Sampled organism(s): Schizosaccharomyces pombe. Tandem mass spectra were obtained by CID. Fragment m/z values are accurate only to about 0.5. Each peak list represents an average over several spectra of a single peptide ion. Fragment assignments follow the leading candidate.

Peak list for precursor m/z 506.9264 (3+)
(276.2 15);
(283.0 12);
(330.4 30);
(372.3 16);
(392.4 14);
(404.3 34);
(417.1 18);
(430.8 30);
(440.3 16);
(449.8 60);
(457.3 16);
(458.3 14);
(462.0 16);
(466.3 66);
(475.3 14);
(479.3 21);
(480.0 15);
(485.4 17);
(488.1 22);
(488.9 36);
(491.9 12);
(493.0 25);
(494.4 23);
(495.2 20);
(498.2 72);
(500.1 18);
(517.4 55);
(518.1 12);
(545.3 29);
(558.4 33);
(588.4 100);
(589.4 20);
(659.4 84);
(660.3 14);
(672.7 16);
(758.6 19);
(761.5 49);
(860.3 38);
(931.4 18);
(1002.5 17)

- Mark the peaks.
  276.2 → y2 +EK
404.3 → y3 +Q
517.4 → y4 +L
588.4 → y5 +A
659.4 → y6 +A
330.4 → y6^2
758.6 → y7 +V
488.1 → y9^2 +SE
672.7 → y12^2 +ELQ
417.1 → b4
545.3 → b5 +Q
761.5 → b7 +SE
860.3 → b8 +V
430.8 → b8^2
931.4 → b9 +A
466.3 → b9^2
1002.5 → b10 +A
558.4 → b11^2 +L
372.3 → b7-H2O^2
457.3 → b9-H2O^2
493.0 → b10-H2O^2
589.4 → y5+i
660.3 → y6+i

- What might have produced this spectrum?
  {"SSELQSEVAALQEK": "confident, 99%"}

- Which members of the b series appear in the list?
  b4, b5, b7, b8, b9, b10 and b11.

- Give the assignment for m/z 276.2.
  What appears at m/z 276.2 is y2, namely the last 2 residues (EK), charge 1+.

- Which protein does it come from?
  Nucleoporin alm1 (alm1, Q9UTK5), residues 295 to 308.